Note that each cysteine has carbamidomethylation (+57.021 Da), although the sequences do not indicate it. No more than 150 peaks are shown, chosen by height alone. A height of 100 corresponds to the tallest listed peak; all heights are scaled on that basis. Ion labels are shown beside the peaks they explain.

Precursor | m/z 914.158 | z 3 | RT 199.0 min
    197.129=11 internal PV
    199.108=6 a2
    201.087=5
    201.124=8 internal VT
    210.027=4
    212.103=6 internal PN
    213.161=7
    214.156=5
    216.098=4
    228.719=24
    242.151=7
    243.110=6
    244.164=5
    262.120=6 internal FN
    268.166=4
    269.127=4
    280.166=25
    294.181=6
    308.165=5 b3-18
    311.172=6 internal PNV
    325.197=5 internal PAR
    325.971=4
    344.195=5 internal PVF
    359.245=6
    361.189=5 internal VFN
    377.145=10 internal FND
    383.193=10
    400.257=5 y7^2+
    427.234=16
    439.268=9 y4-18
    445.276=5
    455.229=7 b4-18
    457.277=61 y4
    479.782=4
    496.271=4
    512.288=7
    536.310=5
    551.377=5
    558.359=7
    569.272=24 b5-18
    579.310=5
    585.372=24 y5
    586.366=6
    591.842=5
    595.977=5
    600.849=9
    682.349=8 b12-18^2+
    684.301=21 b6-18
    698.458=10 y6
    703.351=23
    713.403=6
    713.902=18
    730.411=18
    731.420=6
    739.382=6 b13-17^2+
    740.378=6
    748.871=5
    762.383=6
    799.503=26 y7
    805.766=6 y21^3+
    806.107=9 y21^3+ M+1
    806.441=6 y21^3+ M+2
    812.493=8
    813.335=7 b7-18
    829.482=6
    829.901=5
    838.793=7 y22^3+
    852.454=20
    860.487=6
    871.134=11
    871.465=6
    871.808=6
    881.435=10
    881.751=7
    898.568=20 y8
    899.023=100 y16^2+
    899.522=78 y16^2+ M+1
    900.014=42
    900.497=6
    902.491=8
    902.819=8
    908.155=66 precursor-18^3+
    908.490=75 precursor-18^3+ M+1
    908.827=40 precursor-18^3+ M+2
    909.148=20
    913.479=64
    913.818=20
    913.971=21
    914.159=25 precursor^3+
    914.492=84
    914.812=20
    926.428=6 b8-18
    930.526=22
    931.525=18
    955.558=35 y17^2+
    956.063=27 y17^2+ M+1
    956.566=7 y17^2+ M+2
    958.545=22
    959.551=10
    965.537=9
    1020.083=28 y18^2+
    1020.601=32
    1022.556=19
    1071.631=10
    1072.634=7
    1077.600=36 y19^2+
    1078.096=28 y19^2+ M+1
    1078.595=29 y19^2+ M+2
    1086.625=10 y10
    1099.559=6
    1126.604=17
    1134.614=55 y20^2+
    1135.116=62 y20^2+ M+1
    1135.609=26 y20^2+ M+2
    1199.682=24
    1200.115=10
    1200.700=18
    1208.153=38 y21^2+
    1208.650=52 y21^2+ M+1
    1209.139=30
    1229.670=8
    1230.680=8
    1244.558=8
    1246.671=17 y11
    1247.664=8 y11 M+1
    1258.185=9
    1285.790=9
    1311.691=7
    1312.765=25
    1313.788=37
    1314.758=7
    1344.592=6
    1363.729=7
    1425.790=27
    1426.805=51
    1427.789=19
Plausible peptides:
1. EPVFNDELPARILCGMVTIKPNVK (near certain, 99%)
Modifications: only the fixed ones | Molecular formula: C122H202N32O35S2 | Monoisotopic mass: 2739.4452 Da | Intensity explained: 50% | Cleavages seen: 14 of 23 | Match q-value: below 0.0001 | Protein: Flavin-containing monooxygenase 3 (Fmo3, P97501) | Protein's organism: Mus musculus | Neutral mass: 2739.452 Da | Order taken from the database: E1-P2, P9-L13, G15-M16, P21-K24

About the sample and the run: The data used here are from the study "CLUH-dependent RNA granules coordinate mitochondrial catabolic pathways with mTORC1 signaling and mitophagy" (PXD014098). Sample from Mus musculus. Conditions of this sample: material: primary hepatocytes; genotype: liver-specific Cluh knockout. Protease: trypsin. The mass spectrometer used was Q Exactive, with HCD as the fragmentation method.